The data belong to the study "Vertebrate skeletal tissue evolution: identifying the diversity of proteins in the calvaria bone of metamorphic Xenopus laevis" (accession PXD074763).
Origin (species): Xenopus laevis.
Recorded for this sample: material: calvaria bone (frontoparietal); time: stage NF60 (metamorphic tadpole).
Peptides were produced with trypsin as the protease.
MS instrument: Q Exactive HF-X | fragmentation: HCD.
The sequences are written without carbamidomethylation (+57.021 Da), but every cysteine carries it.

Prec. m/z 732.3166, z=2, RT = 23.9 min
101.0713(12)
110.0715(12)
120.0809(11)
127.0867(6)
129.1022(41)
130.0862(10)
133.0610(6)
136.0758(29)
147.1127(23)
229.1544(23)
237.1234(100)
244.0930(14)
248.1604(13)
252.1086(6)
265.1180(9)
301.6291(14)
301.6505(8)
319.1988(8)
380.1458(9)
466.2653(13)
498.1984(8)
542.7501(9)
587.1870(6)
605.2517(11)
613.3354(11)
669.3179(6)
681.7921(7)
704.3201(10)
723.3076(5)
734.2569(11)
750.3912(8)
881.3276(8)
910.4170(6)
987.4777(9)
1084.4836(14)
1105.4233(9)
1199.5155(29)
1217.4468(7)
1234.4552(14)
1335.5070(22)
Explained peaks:
237.1234	a(2)
129.1022	y(1)-H2O
136.0758	Y immonium
1199.5155	y(10)
147.1127	y(1)
1084.4836	y(9)
466.2653	y(4)
248.1604	y(2)
110.0715	H immonium
613.3354	y(5)
120.0809	F immonium
130.0862	y(1)-NH3
265.1180	b(2)
542.7501	y(9)++
380.1458	b(3)
319.1988	y(3)
750.3912	y(6)
681.7921	y(11)++
910.4170	y(7)
723.3076	parent-H2O++
Call: TYDSSCHFFATK (confident)
PTMs: only the fixed ones; Molecular formula: C65H90N16O21S; Calculated monoisotopic mass: 1462.6187 Da; Error: -0.0 ppm; Intensity explained: 64%; Backbone bonds with an ion: 10 of 11; Observed mass: 1462.619 Da; Order not shown by the fragments: none